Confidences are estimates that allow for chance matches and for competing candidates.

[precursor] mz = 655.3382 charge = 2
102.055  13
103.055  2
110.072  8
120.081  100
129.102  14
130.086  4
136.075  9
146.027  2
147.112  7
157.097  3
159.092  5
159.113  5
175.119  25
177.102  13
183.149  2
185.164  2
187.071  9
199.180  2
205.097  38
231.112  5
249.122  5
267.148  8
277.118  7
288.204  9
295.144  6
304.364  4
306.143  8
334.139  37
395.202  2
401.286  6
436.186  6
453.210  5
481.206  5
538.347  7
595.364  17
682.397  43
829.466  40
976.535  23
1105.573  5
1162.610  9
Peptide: FGEFFSGHLLR (99%)
Modified residues: none; Calculated monoisotopic mass: 1308.6615 Da; Precursor error: +0.3 ppm; Bond coverage: 9 of 10; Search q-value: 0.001; Protein: Fatty acid desaturase domain-containing protein (PCOR1329_LOCUS39282, A0ABN9THY7)
Fragment ions:
175.119 → y1
288.204 → y2
401.286 → y3
538.347 → y4
595.364 → y5
682.397 → y6
829.466 → y7
976.535 → y8
1105.573 → y9
205.097 → b2
334.139 → b3
481.206 → b4
177.102 → a2
306.143 → a3
453.210 → a4
187.071 → internal-GE
249.122 → internal-EF-CO
267.148 → internal-FF-CO
277.118 → internal-EF
295.144 → internal-FF
395.202 → internal-SGHL
102.055 → imm. E
110.072 → imm. H
120.081 → imm. F

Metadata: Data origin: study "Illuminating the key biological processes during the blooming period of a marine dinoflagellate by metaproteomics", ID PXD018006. The sample material stems from Prorocentrum donghaiense. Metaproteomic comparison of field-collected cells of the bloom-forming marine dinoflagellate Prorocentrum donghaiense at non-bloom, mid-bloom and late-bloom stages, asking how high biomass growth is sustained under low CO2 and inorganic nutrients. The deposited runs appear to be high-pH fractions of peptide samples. Conditions of this sample: material: cells (field phytoplankton); setting: coastal sea, dinoflagellate bloom area; extract: tryptic peptides, high-pH reversed-phase fraction. Peptides were produced with trypsin as the protease. Tandem mass spectra were obtained on Q Exactive HF by means of HCD fragmentation.